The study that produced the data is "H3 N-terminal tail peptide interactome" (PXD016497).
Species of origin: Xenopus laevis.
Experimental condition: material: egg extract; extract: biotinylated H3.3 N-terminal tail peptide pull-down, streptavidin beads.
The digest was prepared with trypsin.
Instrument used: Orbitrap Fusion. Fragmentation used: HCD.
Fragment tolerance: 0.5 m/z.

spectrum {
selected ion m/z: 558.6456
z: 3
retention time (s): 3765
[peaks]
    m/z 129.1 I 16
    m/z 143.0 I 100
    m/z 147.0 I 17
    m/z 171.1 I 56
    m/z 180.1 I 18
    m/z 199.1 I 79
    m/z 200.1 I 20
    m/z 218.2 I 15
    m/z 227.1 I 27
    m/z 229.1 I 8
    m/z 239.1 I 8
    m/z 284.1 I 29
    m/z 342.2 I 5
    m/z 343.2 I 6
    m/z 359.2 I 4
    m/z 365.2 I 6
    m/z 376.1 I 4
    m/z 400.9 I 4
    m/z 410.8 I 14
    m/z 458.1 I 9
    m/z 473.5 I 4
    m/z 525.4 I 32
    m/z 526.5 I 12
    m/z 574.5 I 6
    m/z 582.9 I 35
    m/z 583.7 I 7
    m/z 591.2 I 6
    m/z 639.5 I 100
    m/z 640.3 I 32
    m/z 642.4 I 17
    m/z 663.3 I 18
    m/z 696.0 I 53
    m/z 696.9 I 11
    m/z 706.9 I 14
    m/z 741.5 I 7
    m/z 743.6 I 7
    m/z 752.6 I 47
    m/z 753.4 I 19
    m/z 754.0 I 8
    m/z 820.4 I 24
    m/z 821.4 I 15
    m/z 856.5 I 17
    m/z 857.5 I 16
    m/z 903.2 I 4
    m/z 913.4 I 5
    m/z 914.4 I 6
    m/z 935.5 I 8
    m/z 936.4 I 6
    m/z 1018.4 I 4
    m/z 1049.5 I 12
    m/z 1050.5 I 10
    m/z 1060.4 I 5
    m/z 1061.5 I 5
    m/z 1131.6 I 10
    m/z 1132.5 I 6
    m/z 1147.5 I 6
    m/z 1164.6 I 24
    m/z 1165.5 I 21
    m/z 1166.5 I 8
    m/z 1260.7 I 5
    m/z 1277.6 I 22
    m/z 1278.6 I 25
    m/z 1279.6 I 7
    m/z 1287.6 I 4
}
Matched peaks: 129.1 [y1-H2O+] | 143.0 [a2+] | 147.0 [y1+] | 171.1 [b2+] | 199.1 [b4++] | 218.2 [y2+] | 284.1 [b3+] | 365.2 [y3+] | 410.8 [y7++] | 525.4 [y9++] | 582.9 [y10++] | 639.5 [y11++] | 696.0 [y12++] | 752.6 [y13++] | 820.4 [y7+] | 821.4 [y7+ 13C] | 935.5 [y8+] | 936.4 [y8+ 13C] | 1049.5 [y9+] | 1050.5 [y9+ 13C] | 1147.5 [y10-NH3+] | 1164.6 [y10+] | 1165.5 [y10+ 13C] | 1277.6 [y11+]
Sequence: AVLILDNDGERLFAK, confident
Mods: none
Error: +0.1 ppm
Bond coverage: 10 of 14
Order taken from the database: A1-V2, G9-L12